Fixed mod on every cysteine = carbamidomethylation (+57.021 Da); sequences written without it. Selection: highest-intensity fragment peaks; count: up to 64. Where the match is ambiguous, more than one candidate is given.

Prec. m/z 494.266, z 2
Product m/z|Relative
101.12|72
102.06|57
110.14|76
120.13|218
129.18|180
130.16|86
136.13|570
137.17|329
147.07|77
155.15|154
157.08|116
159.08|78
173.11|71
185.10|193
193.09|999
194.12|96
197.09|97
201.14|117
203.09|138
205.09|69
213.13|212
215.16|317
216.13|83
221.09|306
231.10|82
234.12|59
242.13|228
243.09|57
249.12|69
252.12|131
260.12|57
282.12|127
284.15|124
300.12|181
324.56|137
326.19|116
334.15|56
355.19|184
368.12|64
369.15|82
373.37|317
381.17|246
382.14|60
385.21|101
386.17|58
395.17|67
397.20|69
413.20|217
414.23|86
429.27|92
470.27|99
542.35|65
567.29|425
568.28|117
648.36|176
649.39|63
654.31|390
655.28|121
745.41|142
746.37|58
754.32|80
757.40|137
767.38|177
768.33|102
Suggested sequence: GYLSPDLSK(+8), near certain
Monoisotopic mass: 986.5164 Da | Intensity explained: 43% | Backbone bonds with an ion: 7 of 8
Interpreted peaks:
155.15,y1
242.13,y2
355.19,y3
470.27,y4
567.29,y5
284.15,y5++
654.31,y6
767.38,y7
221.09,b2
334.15,b3
746.37,b7
203.09,b2-H2O
193.09,a2
136.13,imm Y
568.28,y5 iso1
655.28,y6 iso1
768.33,y7 iso1

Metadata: Sample species: Homo sapiens. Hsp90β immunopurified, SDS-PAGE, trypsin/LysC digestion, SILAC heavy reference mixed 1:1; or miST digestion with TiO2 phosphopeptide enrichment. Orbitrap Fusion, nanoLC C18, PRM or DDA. Spectra were acquired on Orbitrap Fusion. Fragment m/z values are accurate only to about 0.5.